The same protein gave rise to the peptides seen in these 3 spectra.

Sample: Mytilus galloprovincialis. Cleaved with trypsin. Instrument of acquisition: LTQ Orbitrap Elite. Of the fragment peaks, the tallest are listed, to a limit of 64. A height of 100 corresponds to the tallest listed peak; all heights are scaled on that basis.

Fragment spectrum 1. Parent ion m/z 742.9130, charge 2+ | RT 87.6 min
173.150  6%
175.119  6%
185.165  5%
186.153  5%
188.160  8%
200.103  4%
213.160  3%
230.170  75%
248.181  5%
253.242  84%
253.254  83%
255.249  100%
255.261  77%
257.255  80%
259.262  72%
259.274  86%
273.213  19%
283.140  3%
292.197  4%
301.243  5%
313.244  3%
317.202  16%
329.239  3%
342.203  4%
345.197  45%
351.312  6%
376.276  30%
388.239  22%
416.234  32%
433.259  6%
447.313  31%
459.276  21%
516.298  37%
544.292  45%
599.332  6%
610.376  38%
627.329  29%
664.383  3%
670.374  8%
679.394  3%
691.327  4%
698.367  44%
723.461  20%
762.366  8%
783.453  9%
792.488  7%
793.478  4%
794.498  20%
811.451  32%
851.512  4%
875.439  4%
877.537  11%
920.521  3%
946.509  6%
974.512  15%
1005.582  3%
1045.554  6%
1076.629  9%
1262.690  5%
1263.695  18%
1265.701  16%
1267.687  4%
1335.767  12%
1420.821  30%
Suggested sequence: (tmt)-DAQM(ox)ALYAK(tmt)
ID confidence: 99%
Annotation: 230.170: cleaved tag; 345.197: b1; 544.292: b3; 698.367: b5-CH4SO; 610.376: y3; 516.298: a3; 811.451: b6-CH4SO; 416.234: b2; 447.313: y2; 376.276: y1; 627.329: b4-CH4SO; 388.239: a2; 794.498: y5; 723.461: y4; 317.202: a1; 974.512: b7-CH4SO; 877.537: y6-CH4SO; 1076.629: y8-CH4SO; 762.366: b5; 1045.554: b8-CH4SO; 691.327: b4

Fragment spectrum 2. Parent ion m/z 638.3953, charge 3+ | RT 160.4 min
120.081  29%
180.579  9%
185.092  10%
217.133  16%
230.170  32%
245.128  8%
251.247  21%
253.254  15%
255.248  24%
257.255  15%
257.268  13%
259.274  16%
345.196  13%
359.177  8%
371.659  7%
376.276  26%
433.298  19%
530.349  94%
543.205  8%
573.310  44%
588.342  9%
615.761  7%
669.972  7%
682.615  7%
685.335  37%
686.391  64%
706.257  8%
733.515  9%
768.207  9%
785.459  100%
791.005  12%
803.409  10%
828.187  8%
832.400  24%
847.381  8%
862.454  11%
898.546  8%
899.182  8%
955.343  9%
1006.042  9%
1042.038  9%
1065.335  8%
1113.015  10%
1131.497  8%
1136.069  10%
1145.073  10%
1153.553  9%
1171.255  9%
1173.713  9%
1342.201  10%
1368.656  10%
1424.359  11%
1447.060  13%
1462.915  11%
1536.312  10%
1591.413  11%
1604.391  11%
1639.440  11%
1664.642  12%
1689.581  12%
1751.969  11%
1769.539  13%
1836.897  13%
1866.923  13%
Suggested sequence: (tmt)-EVDIVITTALVPGK(tmt)
ID confidence: 99%
Annotation: 785.459: b5; 530.349: y3; 686.391: b4; 573.310: b3; 230.170: cleaved tag; 376.276: y1; 433.298: y2; 898.546: b6

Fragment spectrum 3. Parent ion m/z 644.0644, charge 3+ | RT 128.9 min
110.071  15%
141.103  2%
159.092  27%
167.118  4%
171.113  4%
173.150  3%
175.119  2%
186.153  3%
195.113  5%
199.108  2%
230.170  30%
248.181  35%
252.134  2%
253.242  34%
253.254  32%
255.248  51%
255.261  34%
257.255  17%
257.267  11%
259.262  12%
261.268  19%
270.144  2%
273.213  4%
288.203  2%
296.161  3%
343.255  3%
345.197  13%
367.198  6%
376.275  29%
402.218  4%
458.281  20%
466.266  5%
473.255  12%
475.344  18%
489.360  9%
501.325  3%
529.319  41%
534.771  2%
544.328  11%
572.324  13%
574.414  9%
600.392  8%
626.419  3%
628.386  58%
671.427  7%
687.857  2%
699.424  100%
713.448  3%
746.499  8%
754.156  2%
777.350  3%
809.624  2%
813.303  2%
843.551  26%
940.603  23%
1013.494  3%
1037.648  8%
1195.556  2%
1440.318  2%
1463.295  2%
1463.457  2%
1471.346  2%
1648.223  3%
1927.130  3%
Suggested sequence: (tmt)-LDAVAPPPPPTAVVK(tmt)
ID confidence: 99%
Annotation: 699.424: b5; 628.386: b4; 529.319: b3; 230.170: cleaved tag; 376.275: y1; 843.551: y6; 940.603: y7; 458.281: b2; 475.344: y2; 574.414: y3; 600.392: a4; 746.499: y5; 1037.648: y8; 671.427: a5; 367.198: internal PPTA; 195.113: internal PP; 466.266: internal PPTAV; 171.113: internal AV; 167.118: internal PP-CO; 296.161: internal PPT; 501.325: a3; 343.255: b1; 252.134: internal PTA-H2O; 270.144: internal PTA; 199.108: internal PT

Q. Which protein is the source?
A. NAD(P) transhydrogenase, mitochondrial (MGAL_10B079845, A0A8B6HSX3).

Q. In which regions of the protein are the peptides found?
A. DAQMALYAK (290-298), EVDIVITTALVPGK (302-315), LDAVAPPPPPTAVVK (426-440).

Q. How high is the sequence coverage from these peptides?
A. The covered part amounts to 38 of 1068 residues (4%).